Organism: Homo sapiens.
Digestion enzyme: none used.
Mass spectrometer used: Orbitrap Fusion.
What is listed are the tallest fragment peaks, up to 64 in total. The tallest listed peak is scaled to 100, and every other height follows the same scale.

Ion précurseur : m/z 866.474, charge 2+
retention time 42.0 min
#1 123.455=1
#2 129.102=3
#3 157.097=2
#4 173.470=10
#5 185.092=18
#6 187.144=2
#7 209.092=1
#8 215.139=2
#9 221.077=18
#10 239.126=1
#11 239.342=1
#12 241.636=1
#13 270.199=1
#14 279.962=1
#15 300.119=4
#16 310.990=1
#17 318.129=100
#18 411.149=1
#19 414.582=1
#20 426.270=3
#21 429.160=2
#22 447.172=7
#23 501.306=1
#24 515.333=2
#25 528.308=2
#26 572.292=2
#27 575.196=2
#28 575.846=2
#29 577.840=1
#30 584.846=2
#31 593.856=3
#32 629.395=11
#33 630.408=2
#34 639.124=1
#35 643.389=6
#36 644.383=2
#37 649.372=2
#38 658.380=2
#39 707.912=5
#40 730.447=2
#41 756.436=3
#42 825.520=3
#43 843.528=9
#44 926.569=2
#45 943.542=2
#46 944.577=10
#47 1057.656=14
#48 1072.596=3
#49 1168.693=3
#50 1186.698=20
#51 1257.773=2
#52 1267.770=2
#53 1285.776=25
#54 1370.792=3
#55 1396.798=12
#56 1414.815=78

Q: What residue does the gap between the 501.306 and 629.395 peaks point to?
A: Here the gap is 128.089, a match for lysine (K) with its residue mass of 128.095.

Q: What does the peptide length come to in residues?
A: 16 residues.

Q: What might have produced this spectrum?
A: KTLTGKTITLEVEPSD [0.99]

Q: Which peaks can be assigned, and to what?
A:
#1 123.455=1 [?]
#2 129.102=3 [?]
#3 157.097=2 [int. PS-CO]
#4 173.470=10 [?]
#5 185.092=18 [int. PS]
#6 187.144=2 [int. TL-CO]
#7 209.092=1 [?]
#8 215.139=2 [int. TL]
#9 221.077=18 [y2]
#10 239.126=1 [?]
#11 239.342=1 [?]
#12 241.636=1 [?]
#13 270.199=1 [?]
#14 279.962=1 [?]
#15 300.119=4 [y3-H2O]
#16 310.990=1 [?]
#17 318.129=100 [y3]
#18 411.149=1 [?]
#19 414.582=1 [?]
#20 426.270=3 [b4-H2O]
#21 429.160=2 [y4-H2O]
#22 447.172=7 [y4]
#23 501.306=1 [b5]
#24 515.333=2 [?]
#25 528.308=2 [?]
#26 572.292=2 [?]
#27 575.196=2 [?]
#28 575.846=2 [?]
#29 577.840=1 [?]
#30 584.846=2 [b11-H2O++]
#31 593.856=3 [b11++]
#32 629.395=11 [b6]
#33 630.408=2 [?]
#34 639.124=1 [?]
#35 643.389=6 [b12++]
#36 644.383=2 [?]
#37 649.372=2 [?]
#38 658.380=2 [?]
#39 707.912=5 [b13++]
#40 730.447=2 [b7]
#41 756.436=3 [b14++]
#42 825.520=3 [b8-H2O]
#43 843.528=9 [b8]
#44 926.569=2 [b9-H2O]
#45 943.542=2 [?]
#46 944.577=10 [b9]
#47 1057.656=14 [b10]
#48 1072.596=3 [?]
#49 1168.693=3 [b11-H2O]
#50 1186.698=20 [b11]
#51 1257.773=2 [a12]
#52 1267.770=2 [b12-H2O]
#53 1285.776=25 [b12]
#54 1370.792=3 [?]
#55 1396.798=12 [b13-H2O]
#56 1414.815=78 [b13]

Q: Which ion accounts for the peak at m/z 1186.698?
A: m/z 1186.698, ion b11, the first 11 residues (KTLTGKTITLE), charge 1+.